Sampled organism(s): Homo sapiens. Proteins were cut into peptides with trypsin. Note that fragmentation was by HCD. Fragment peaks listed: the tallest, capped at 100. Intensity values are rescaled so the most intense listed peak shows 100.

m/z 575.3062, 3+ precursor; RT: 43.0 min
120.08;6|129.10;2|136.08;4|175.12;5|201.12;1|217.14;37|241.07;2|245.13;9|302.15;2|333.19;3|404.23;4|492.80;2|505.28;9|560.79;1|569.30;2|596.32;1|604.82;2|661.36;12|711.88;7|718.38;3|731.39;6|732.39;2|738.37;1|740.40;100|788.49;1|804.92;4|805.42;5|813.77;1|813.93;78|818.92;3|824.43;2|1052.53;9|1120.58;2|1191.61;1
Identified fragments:
175.12 y1 +R
333.19 y3 +SA
404.23 y4 +A
505.28 y5 +T
661.36 y7 +GV
824.43 y8 +Y
1052.53 y10 +PM
604.82 y11²⁺ +R
711.88 y13²⁺ +TI
740.40 y14²⁺ +G
813.93 y15²⁺ +F
245.13 b2 +PF
302.15 b3 +G
1120.58 b10
560.79 b10²⁺
1191.61 y11-NH3
731.39 y14-H2O²⁺
804.92 y15-H2O²⁺
805.42 y15-NH3²⁺
217.14 a2
569.30 parent-H2O³⁺
201.12 int(VT)
120.08 immonium F
136.08 immonium Y
Best candidate: PFGTIRPMYGVTASAR
Estimated probability: 0.99
PTMs: none
Mass error: +5.3 ppm
Cleavages seen: 12 of 15
Species: Homo sapiens
Measured neutral mass: 1722.897 Da